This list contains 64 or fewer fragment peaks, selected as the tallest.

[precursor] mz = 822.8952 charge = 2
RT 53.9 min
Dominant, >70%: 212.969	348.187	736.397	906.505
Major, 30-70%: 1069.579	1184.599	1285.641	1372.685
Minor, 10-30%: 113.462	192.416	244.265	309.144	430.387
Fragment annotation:
348.187	y3 +NSK
736.397	y6 +FQI
906.505	y8 +GI
1069.579	y9 +Y
1184.599	y10 +D
1285.641	y11 +T
1372.685	y12 +S
Candidate: GSQSTDYGIFQINSK, confident
Molecular formula: C71H109N19O26; Bond coverage: 7 of 14; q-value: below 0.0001; Taxon: Bos taurus

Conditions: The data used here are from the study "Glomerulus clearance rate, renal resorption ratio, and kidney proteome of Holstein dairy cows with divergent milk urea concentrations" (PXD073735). The sample was sourced from Bos taurus. Conditions of this sample: strain: German Holstein; material: kidney cortex and medulla; medium: total mixed ration, 15% crude protein. Proteolytic enzyme: trypsin. Source instrument: Q Exactive HF.